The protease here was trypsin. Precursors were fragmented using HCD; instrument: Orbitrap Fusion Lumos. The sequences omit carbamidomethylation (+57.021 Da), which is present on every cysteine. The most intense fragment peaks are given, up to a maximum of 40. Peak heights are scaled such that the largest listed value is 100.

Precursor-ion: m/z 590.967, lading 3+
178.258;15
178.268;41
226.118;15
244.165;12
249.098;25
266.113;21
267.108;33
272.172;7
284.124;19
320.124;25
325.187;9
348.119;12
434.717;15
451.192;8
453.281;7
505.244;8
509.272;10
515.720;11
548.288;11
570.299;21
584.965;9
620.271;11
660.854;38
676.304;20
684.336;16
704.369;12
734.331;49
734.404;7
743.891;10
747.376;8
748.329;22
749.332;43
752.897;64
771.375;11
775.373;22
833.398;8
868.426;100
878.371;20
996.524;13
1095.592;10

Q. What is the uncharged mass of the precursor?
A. 1769.879 Da, the result of (m/z minus 1.00728) times 3.

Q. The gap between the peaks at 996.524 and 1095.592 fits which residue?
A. Between the peaks lies a gap of 99.068, matching valine (V), for which the residue mass is 99.068.

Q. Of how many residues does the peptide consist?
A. 16 residues.

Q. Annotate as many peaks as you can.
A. 272.172: y2 +PR; 570.299: y5 +PSN; 684.336: y6 +N; 771.375: y7 +S; 868.426: y8 +P; 434.717: y8++; 996.524: y9 +K; 1095.592: y10 +V; 660.854: y12++ +PQ; 704.369: y13++ +S; 752.897: y14++ +P; 267.108: b2 +(+42.01)-SH; 451.192: b4 +PS; 676.304: b6 +PQ; 775.373: b7 +V; 743.891: y14-H2O++; 249.098: b2-H2O; 747.376: a7; 584.965: parent-H2O+++; 226.118: int. PQ; 325.187: int. PQV; 453.281: int. PQVK; 509.272: int. PSPQV

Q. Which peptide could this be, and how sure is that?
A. (+42.01)-SHPSPQVKPSNPSNPR
Match confidence: confident, 99%

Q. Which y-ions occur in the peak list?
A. y2, y5, y6, y7, y8, y9, y10, y12, y13 and y14.

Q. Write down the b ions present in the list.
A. b2, b4, b6 and b7.

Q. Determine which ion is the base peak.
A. Peak at m/z 868.426, assigned y8: the last 8 residues (PSNPSNPR), charge 1+.